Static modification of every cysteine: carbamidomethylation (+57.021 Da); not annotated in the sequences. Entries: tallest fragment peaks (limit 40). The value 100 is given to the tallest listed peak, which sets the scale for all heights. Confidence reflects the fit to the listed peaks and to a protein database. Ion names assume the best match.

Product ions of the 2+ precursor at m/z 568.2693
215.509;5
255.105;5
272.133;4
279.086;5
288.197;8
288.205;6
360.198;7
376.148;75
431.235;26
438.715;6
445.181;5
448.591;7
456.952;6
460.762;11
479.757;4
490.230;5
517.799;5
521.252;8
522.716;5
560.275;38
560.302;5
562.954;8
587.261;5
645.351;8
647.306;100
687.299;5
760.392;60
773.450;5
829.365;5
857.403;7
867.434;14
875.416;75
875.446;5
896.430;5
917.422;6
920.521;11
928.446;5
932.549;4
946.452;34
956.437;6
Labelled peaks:
y3	360.198
y4	431.235
y5	560.275
y6	647.306
y7	760.392
y8	875.416
y9	946.452
b3	376.148
y2-17	272.133
y8-18	857.403
y9-18	928.446
b6-18	687.299
b8-18	829.365
Peptide matches:
1. (+42.01)-FADLSEAANR - good, 90%
Modifications: acetylation on the N-terminus
Matched intensity: 72%
Protein match: Vimentin (VIM, P08670)
Taxon: Homo sapiens
Observed mass: 1134.524 Da
Order taken from the database: A8-R10

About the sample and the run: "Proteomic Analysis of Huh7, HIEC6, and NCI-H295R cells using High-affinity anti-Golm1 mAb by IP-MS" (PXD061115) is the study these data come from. The biological source of the sample is Homo sapiens. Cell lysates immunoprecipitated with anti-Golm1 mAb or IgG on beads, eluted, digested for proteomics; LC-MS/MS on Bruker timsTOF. Experimental condition: strain: HIEC-6; treatment: control IgG pull-down; extract: immunoprecipitation. The proteins had been digested by trypsin. For these measurements the instrument was Bruker Daltonics timsTOF series.